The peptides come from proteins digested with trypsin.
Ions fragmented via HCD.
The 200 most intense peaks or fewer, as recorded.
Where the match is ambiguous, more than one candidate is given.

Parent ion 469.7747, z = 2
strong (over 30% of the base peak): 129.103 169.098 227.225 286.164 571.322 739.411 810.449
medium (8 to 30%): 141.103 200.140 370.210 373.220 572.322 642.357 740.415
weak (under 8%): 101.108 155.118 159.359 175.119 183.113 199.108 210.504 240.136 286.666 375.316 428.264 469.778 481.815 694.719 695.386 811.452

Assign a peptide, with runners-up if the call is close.
KAPAPTPTR (confidence 0.99)

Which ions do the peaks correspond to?
101.108  a1
141.103  AP-CO internal
169.098  AP internal
175.119  y1
183.113  b2-NH3
199.108  PT internal
200.140  b2
240.136  APA internal
286.164  y5²⁺
286.666  y5²⁺ isotope
370.210  y7²⁺
373.220  y3
469.778  p²⁺
571.322  y5
572.322  y5 isotope
642.357  y6
739.411  y7
740.415  y7 isotope
810.449  y8
811.452  y8 isotope

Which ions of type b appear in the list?
b2.